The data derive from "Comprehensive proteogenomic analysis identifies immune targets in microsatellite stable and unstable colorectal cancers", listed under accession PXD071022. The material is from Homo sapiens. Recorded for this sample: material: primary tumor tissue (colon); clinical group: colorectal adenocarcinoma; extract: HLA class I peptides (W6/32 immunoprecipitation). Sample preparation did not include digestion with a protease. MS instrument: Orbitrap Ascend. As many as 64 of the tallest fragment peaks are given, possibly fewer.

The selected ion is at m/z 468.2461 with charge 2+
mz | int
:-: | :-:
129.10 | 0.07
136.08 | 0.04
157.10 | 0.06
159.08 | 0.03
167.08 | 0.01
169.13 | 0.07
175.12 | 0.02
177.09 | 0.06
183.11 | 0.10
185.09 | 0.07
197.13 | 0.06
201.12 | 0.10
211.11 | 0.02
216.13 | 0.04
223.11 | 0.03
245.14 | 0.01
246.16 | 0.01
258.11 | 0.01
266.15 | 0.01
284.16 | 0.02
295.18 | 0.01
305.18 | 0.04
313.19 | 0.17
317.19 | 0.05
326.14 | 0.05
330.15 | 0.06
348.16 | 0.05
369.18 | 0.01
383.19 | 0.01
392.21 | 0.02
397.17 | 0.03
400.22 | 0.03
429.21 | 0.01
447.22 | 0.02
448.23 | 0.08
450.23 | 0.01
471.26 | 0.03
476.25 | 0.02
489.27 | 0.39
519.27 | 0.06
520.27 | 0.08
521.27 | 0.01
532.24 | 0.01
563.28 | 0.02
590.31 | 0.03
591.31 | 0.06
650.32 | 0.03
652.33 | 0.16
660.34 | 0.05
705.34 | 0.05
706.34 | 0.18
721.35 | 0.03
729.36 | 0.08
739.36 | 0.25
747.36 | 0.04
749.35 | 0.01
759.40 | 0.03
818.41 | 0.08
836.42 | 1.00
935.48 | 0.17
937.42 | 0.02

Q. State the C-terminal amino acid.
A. Alanine (A).

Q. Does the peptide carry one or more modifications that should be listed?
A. No, none.

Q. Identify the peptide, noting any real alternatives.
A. VPSYPSKSA
Match probability: 99%
Competing matches: none

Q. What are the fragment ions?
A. y2 at 177.09, y3 at 305.18, y4 at 392.21, y5 at 489.27, y5²⁺ at 245.14, y6 at 652.33, y7 at 739.36, y8 at 836.42, b2 at 197.13, b3 at 284.16, b4 at 447.22, b7 at 759.40, y2-H2O at 159.08, y5-H2O at 471.26, y7-H2O at 721.35, y8-H2O at 818.41, b3-H2O at 266.15, b4-H2O at 429.21, a2 at 169.13, precursor at 935.48, int(PS-CO) at 157.10, int(PS-H2O) at 167.08, int(PS) at 185.09, int(SK) at 216.13, int(PSK-H2O) at 295.18, int(PSK) at 313.19, int(PSY-H2O) at 330.15, int(PSY) at 348.16, int(PSKS) at 400.22, int(YPSK) at 476.25, int(PSYPS) at 532.24, int(PSYPSK) at 660.34, immonium Y at 136.08
Probably co-isolated: EVDAAMAAR/2 at m/z 467.23, with y1 at 175.12, y2 at 246.16, y3 at 317.19, y4 at 448.23, y5 at 519.27, y6 at 590.31, y7 at 705.34